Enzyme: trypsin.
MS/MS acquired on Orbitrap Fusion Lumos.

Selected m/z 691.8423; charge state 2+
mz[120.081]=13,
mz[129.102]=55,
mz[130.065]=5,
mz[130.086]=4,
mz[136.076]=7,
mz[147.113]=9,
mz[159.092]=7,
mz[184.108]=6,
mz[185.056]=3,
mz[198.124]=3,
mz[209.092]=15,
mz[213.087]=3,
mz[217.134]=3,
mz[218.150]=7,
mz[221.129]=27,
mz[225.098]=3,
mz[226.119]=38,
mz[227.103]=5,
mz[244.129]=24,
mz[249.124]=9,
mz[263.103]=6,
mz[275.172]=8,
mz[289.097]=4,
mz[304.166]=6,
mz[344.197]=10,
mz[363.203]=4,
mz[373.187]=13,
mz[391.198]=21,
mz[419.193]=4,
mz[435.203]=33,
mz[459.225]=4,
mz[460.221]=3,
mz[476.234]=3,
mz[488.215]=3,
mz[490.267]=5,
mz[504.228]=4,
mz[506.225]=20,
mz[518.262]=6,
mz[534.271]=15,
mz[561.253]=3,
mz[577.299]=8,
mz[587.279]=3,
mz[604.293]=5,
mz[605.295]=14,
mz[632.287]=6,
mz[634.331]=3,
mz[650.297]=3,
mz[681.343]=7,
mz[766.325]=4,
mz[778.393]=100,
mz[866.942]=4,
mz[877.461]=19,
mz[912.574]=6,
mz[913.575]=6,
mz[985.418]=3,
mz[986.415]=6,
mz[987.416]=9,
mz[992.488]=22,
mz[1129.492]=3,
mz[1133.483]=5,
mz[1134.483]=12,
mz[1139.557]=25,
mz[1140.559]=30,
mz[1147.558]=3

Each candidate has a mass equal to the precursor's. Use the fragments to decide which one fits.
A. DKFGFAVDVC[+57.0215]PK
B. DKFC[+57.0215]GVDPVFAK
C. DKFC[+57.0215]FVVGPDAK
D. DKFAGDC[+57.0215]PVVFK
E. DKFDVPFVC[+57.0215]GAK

E (DKFDVPFVC[+57.0215]GAK).

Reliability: very high, 99%
Peak labels:
* 120.081 = imm F
* 129.102 = y1-H2O
* 130.086 = y1-NH3
* 147.113 = y1
* 218.150 = y2
* 226.119 = b2-H2O
* 227.103 = b2-NH3
* 244.129 = b2
* 263.103 = internal-FD
* 275.172 = y3
* 289.097 = internal-C[+57.0215]GA
* 344.197 = internal-VPF
* 363.203 = a3
* 373.187 = b3-H2O
* 391.198 = b3
* 435.203 = y4
* 459.225 = internal-FDVP
* 488.215 = b4-H2O
* 490.267 = internal-KFDV
* 504.228 = internal-PFVC[+57.0215]
* 506.225 = b4
* 534.271 = y5
* 561.253 = internal-PFVC[+57.0215]G
* 577.299 = a5
* 587.279 = b5-H2O
* 605.295 = b5
* 632.287 = internal-PFVC[+57.0215]GA
* 634.331 = y11²⁺
* 681.343 = y6
* 778.393 = y7
* 877.461 = y8
* 992.488 = y9
* 1139.557 = y10
* 1140.559 = y10 13C